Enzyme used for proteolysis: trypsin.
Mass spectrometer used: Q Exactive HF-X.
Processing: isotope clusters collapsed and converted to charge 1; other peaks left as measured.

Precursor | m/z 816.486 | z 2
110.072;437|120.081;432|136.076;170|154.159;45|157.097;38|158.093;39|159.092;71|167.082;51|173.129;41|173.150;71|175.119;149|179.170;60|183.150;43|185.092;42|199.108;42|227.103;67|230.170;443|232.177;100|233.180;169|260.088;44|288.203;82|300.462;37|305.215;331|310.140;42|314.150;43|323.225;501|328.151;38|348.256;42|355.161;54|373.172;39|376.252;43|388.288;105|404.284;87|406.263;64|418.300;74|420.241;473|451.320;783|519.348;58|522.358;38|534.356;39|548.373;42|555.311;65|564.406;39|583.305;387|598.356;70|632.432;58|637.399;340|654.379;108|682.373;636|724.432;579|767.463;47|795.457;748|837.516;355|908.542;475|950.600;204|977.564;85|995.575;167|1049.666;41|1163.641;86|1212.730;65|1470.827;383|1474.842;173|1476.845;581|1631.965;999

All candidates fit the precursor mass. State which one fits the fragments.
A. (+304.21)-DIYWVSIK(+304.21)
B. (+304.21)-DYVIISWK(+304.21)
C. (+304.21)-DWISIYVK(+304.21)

Answer: B, (+304.21)-DYVIISWK(+304.21). b and y ion matches: 4 for A, 13 for B and 3 for C.

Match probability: 0.99
Identified fragments:
451.320 y1
637.399 y2
724.432 y3
837.516 y4
950.600 y5
1049.666 y6
1212.730 y7
420.241 b1
583.305 b2
682.373 b3
795.457 b4
908.542 b5
995.575 b6
598.356 y7-NH3++
977.564 b6-H2O
1163.641 b7-H2O
555.311 a2
654.379 a3
767.463 a4
1631.965 p
136.076 Y immonium
159.092 W immonium
305.215 tag ion